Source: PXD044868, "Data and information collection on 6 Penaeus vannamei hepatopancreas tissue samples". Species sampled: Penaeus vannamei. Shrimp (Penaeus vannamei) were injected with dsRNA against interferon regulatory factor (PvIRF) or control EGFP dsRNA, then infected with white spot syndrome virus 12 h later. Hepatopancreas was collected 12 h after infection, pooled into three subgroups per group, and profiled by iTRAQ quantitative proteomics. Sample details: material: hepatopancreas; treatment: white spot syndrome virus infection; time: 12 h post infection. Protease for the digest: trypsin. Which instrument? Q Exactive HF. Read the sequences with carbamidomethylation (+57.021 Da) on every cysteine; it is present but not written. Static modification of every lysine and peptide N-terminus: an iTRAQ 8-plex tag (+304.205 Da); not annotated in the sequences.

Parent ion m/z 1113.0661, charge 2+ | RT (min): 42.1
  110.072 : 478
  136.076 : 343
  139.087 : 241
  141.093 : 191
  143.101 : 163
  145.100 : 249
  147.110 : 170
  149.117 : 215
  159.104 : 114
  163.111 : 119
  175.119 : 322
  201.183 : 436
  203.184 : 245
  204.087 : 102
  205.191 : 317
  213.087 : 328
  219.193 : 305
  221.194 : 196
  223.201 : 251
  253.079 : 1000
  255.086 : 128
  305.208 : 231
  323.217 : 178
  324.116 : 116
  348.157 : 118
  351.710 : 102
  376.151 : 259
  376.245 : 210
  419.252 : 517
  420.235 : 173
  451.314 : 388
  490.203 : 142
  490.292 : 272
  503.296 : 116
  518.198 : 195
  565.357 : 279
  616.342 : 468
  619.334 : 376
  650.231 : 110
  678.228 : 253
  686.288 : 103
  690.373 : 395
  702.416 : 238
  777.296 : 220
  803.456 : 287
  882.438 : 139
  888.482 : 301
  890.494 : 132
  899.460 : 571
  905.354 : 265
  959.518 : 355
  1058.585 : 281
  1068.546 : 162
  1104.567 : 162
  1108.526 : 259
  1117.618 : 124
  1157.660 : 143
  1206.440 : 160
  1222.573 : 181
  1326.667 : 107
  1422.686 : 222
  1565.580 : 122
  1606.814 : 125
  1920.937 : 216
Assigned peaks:
ion	m/z
y1 +R	175.119
y4 +TNI	503.296
y7 +SYE	882.438
y9 +PE	1108.526
y10 +N	1222.573
y12 +SI	1422.686
y14 +AI	1606.814
b1 +N	419.252
b2 +A	490.292
b3 +E	619.334
b4 +A	690.373
b5 +I	803.456
b6 +S	890.494
b8 +IN	1117.618
b10-NH3	1326.667
b15-NH3	1920.937
parent-NH3++	1104.567
immonium Y	136.076
Ranked matches:
1. NAEAISINPESYETNIR, probability 99%
Mods: only the fixed ones
Theoretical neutral mass: 2224.1278 Da
Mass error: -4.6 ppm
Explained intensity: 27%
Backbone bonds with an ion: 11 of 16
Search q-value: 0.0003
Residues whose order the peaks leave open: P9-E10, S11-E13, T14-I16